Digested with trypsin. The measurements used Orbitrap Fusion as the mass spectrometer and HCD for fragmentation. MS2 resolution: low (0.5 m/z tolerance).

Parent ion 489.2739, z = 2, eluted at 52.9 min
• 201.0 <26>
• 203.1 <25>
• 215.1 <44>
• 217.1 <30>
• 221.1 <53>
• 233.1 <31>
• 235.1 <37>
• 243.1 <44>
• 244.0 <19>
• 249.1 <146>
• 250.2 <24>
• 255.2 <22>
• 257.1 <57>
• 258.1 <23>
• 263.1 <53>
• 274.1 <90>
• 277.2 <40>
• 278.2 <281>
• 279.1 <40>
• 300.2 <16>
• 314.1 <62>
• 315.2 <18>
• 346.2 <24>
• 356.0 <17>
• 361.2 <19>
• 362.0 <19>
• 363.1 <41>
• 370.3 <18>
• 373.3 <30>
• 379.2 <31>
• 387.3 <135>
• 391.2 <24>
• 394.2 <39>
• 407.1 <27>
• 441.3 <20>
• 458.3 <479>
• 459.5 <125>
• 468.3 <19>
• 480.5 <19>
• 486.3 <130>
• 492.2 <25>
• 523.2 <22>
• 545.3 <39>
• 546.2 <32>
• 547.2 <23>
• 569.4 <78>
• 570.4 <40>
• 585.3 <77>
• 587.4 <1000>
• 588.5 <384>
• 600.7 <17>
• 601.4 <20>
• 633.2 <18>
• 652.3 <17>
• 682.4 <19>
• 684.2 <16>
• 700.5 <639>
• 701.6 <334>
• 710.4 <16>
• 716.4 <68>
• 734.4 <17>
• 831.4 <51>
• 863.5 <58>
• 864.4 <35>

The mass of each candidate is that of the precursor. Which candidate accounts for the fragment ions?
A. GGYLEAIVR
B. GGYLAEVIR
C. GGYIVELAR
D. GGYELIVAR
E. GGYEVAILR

Final answer: A, GGYLEAIVR.

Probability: 99%
Peak assignments:
274.1,y2
387.3,y3
458.3,y4
587.4,y5
700.5,y6
863.5,y7
278.2,b3
391.2,b4
257.1,y2-NH3
569.4,y5-H2O
373.3,b4-H2O
492.2,a5
459.5,y4 iso1
588.5,y5 iso1
701.6,y6 iso1
864.4,y7 iso1